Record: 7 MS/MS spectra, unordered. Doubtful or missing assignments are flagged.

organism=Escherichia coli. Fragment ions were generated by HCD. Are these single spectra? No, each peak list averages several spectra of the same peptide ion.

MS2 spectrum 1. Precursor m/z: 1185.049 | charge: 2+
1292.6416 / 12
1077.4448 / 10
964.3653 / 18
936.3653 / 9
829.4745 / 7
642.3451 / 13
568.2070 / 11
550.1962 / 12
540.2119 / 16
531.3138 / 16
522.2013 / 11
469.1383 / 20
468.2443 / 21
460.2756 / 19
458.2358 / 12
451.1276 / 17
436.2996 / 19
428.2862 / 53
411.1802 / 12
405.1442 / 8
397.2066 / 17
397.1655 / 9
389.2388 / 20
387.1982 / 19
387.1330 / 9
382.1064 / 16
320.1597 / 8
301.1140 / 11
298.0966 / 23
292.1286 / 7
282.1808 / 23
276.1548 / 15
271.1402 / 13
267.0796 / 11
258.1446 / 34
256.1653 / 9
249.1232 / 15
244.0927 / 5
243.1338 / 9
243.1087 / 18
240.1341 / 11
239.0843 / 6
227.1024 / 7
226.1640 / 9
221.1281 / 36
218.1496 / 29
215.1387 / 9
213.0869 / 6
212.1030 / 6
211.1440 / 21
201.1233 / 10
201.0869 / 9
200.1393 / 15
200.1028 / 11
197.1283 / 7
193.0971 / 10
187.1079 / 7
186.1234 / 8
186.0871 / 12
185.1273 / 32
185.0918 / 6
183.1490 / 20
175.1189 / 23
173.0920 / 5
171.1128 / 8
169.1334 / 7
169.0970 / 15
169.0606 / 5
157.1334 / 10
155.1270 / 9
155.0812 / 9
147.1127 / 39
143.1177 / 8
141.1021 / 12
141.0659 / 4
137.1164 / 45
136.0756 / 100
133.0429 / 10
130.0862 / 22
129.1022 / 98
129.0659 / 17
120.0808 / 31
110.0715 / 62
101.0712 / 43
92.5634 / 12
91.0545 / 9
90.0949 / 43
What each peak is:
101.07  imm Q
110.07  imm H
129.10  y1-H2O
130.09  y1-NH3
133.04  imm C(cam)
136.08  imm Y
147.11  y1
239.08  a2
256.17  int(AAL)
258.14  y2-H2O
267.08  b2
271.14  int(QAA)
276.15  y2
382.11  b3
389.24  y3
397.17  int(VC(cam)H)
405.14  int(CDSV)
411.18  int(C(cam)HI)
451.13  b4-H2O
460.28  y4
469.14  b4
531.31  y5
540.21  a5
550.20  b5-H2O
568.21  b5
642.35  y6-NH3
829.47  y8
936.37  a8
964.37  b8
1077.44  b9
1292.64  y12
Proposed peptide: YCDSVVC(cam)HIN(deam)GYQGIQAALEK
Conf.: 95%

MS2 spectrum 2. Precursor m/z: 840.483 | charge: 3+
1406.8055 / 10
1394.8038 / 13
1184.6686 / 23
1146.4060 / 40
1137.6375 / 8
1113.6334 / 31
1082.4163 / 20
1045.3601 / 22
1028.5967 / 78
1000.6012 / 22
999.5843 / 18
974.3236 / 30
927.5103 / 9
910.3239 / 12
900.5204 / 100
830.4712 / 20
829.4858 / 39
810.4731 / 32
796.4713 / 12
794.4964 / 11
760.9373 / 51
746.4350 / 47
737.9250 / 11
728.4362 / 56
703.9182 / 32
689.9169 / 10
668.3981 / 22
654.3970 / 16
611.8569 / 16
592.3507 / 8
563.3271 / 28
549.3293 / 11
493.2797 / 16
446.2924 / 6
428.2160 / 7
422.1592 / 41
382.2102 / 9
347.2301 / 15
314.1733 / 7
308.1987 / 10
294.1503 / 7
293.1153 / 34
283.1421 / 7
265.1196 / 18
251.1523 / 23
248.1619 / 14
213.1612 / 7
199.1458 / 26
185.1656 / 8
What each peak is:
199.15  b2
248.16  y2
283.14  int(PNA)
308.20  int(PPL)
347.23  y3
382.21  int(PNAV)
493.28  int(PPLAN)
563.33  b10++
592.35  int(PPLANV)
611.86  b11++
668.40  b12++
703.92  b13++
728.44  y7
737.93  y15-NH3++
746.44  y15++
760.94  b14++
794.50  b7
810.47  b15++
829.49  y8
900.52  y9
999.58  y10
1000.60  a9
1028.60  b9
1113.63  y11
1184.67  y12
1394.80  y14
Proposed peptide: VVVKRPDYAPPLANVATPNAVVTK
Conf.: 70%
Could also be: VVVKRPN(deam)YAPPLANVATPNAVVTK (20%)

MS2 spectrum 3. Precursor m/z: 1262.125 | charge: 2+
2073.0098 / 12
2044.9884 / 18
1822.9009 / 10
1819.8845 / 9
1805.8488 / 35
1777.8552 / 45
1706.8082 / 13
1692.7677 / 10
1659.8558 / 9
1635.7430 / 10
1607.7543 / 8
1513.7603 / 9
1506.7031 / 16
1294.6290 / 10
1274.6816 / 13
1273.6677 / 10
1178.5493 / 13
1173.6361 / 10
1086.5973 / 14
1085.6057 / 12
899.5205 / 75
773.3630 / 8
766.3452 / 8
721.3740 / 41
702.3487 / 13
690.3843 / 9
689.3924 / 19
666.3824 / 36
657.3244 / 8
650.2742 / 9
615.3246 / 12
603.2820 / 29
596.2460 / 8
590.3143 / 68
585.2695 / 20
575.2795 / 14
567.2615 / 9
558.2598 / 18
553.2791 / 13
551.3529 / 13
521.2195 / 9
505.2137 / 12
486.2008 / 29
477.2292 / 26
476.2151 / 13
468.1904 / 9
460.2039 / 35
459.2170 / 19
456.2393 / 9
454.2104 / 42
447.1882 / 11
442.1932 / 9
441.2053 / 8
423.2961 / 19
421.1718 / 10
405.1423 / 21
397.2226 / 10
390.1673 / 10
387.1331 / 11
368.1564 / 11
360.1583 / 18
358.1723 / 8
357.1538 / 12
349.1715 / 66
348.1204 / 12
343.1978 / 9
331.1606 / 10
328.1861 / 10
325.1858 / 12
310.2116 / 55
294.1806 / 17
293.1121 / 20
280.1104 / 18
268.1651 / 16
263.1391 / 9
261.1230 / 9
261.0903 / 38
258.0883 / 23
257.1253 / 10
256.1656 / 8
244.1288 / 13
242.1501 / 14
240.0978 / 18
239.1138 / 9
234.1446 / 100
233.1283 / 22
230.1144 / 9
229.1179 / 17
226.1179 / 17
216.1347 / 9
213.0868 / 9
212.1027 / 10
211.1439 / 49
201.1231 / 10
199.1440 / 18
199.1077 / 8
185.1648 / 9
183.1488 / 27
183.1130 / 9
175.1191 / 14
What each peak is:
199.14  b2
216.13  y2-H2O
226.12  int(VGS-H2O)
234.14  y2
244.13  int(VGS)
256.17  b3
310.21  int(PLV)
325.19  b4-H2O
331.16  y3-H2O
343.20  b4
348.12  int(SME)
349.17  y3
358.17  int(QQT)
360.16  int(MEV)
397.22  int(WPL)
405.14  int(GSME)
421.17  int(YEQ)
423.30  int(PLVL)
447.19  int(SMEV)
456.24  int(VLQN(deam))
459.22  y4-H2O
460.20  y4-NH3
477.23  y4
521.22  int(EVYE)
551.35  int(PLVLQ)
575.28  a6
585.27  b6-H2O
590.31  y5
603.28  b6
666.38  int(PLVLQN(deam))
702.35  b7
899.52  y8
1085.61  y9
1086.60  y9 13C
1273.67  y11
1274.68  y11 13C
Proposed peptide: VVGSMEVYEQQTSWPLVLQN(deam)SK
Conf.: 99%

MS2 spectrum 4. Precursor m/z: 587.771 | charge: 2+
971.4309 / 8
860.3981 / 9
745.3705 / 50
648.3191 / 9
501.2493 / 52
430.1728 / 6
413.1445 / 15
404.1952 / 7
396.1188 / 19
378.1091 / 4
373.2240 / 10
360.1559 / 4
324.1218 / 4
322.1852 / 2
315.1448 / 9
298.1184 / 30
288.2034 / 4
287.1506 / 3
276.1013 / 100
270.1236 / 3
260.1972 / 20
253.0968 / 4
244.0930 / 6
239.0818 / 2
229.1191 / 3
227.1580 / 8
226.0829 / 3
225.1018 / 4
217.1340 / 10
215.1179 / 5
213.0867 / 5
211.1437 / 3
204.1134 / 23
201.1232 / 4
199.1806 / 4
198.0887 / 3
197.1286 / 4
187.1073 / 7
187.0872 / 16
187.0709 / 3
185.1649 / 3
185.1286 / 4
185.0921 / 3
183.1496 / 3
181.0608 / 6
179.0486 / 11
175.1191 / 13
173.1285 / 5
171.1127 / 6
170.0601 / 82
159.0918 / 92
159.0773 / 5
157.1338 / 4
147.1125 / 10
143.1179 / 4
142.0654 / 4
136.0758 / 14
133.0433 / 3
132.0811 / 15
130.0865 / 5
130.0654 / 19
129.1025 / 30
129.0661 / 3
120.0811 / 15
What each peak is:
120.08  imm F
133.04  imm C(cam)
159.09  imm W
179.05  y1
185.09  int(DP-CO)
213.09  int(DP)
244.09  int(QD)
276.10  y2
287.15  a2
298.12  b2-NH3
315.14  b2
360.16  int(DPF)
373.22  int(FPK)
404.20  y3
413.14  b3-NH3
430.17  b3
501.25  y4
648.32  y5
745.37  y6
860.40  y7
971.43  y8-NH3
Proposed peptide: WQDPFPKPC(cam)
Conf.: 99%

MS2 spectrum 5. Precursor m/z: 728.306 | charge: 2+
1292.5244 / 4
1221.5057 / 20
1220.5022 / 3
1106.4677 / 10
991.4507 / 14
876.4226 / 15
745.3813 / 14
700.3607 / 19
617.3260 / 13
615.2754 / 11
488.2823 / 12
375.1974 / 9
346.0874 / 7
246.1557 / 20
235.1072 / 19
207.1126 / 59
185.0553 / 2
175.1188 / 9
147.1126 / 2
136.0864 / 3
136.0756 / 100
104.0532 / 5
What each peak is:
104.05  imm M
136.08  imm Y
175.12  y1
207.11  a2
235.11  b2
246.16  y2
346.09  int(N(deam)N(deam)D)
375.20  y3
488.28  y4
617.33  y5
745.38  y6
876.42  y7
991.45  y8
1106.47  y9
1221.51  y10
Proposed peptide: YAN(deam)N(deam)DMQELEAR
Conf.: 99%

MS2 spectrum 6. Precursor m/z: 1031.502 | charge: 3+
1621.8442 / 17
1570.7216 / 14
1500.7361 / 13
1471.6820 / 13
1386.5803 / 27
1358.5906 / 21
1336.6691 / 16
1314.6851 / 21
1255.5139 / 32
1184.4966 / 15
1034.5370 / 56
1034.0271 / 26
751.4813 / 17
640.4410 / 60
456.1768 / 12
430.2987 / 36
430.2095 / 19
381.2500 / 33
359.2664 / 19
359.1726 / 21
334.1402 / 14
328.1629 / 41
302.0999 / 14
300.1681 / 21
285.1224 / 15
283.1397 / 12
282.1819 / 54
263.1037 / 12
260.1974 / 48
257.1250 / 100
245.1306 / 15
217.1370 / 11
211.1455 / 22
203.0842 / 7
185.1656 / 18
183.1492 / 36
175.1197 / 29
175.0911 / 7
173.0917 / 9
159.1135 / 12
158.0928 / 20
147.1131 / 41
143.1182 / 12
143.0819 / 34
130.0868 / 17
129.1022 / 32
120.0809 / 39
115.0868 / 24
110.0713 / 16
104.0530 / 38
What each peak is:
104.05  imm M
115.09  a2
120.08  imm F
129.10  y1-H2O
130.09  y1-NH3
143.08  b2
147.11  y1
173.09  int(TA)
175.09  int(AM-CO)
183.15  int(PI-CO)
203.08  int(AM)
211.15  int(PI)
257.13  b3
260.20  y2
263.10  int(FD)
282.18  int(PIA)
300.17  a4
302.10  int(DGE)
328.16  b4
334.14  int(AFD)
359.27  y3
381.25  int(PIAV)
430.30  y4
456.18  int(DDQP)
640.44  y6
1314.69  y12
Proposed peptide: AANAFDVDGETAAM(ox)LVSVAMNDDQPIAVLK
Conf.: 55%
Could also be: AANAFDVDGETAAM(ox)LVSVAMNDDQPLAVLK (30%)

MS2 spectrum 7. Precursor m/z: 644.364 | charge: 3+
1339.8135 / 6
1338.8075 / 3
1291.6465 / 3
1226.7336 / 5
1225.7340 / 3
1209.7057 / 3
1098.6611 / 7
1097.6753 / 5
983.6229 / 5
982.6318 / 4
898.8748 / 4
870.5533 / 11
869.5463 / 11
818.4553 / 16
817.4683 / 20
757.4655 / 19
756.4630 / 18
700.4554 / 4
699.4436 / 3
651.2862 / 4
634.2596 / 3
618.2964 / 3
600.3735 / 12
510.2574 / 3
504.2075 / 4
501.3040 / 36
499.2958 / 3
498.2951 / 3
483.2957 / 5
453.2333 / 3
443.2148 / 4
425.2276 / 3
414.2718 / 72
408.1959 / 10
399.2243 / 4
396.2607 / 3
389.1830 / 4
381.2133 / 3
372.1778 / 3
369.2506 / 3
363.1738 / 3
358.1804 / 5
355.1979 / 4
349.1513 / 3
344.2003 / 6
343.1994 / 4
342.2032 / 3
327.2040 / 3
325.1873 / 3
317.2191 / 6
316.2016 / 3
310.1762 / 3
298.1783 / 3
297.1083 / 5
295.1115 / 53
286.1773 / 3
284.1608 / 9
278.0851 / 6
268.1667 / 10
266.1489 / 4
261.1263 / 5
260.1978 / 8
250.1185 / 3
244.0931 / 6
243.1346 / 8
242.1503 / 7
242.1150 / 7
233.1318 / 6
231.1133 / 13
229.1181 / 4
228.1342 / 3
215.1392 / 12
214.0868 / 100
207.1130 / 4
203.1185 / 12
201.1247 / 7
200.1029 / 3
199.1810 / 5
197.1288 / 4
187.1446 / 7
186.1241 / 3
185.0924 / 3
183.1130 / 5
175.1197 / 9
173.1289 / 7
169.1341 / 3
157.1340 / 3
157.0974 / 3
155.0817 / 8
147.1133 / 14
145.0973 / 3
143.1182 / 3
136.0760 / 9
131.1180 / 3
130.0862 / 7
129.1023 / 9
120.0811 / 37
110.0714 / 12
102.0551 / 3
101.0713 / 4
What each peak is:
101.07  imm Q
120.08  imm F
129.10  y1-H2O
130.09  y1-NH3
147.11  y1
242.12  int(SPG)
242.15  y5-H2O++
260.20  y2
266.15  int(VSP-H2O)
268.17  int(PGL)
284.16  int(VSP)
286.18  int(VVS)
317.22  y3
342.20  int(DLL)
343.20  int(GVVS)
355.20  int(SPGL)
369.25  int(LGVV)
389.18  int(M(ox)LQ)
396.26  y4-H2O
399.22  int(DLLG)
408.20  int(FM(ox)L)
414.27  y4
483.30  y5-H2O
501.30  y5
504.21  int(M(ox)LQD)
600.37  y6
699.44  y7
756.46  y8
869.55  y9
870.55  y9 13C
982.63  y10
983.62  y10 13C
1338.81  y13
Proposed peptide: AARFM(ox)LQDLLGVVSPGLK
Conf.: 99%